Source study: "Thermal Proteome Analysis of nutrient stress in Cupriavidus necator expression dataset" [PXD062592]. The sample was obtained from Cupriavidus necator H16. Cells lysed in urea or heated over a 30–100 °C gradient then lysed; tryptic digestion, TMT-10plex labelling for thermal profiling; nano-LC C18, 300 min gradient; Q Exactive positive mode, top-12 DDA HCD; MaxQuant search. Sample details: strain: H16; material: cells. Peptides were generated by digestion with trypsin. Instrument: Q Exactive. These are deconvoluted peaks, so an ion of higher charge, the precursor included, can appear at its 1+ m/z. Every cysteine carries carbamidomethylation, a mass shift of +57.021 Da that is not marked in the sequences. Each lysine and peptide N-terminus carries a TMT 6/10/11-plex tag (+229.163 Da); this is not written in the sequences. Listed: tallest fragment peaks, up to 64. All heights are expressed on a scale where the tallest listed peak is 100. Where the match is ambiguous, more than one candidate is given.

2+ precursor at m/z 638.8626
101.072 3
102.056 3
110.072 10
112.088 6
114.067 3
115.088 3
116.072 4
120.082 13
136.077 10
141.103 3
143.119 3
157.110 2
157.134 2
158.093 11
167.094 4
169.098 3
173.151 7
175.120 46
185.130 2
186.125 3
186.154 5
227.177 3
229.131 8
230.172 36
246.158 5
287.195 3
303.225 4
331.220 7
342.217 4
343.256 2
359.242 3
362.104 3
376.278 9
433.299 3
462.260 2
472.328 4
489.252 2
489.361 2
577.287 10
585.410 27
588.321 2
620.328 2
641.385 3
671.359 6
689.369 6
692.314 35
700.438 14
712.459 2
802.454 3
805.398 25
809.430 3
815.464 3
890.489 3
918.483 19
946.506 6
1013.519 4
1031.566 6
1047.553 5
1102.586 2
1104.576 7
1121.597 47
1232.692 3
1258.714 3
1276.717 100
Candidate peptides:
1) TMDDLLLAR (99%)
Modified residues: only the fixed ones | Protein's organism: Cupriavidus necator | Stretches of unproven order: none
Matched peaks:
mz,ion
112.088,imm. R-NH3
157.110,y1-H2O
157.134,internal-LA-CO
158.093,y1-NH3
175.120,y1
185.130,internal-LA
227.177,internal-LL
229.131,y2-NH3
230.172,intact tag
246.158,y2
303.225,a1
331.220,b1
342.217,y3-NH3
359.242,y3
362.104,internal-MDD
462.260,b2
472.328,y4
577.287,b3
585.410,y5
692.314,b4
700.438,y6
805.398,b5
815.464,y7
890.489,a6
918.483,b6
946.506,y8
1031.566,b7
1276.717,parent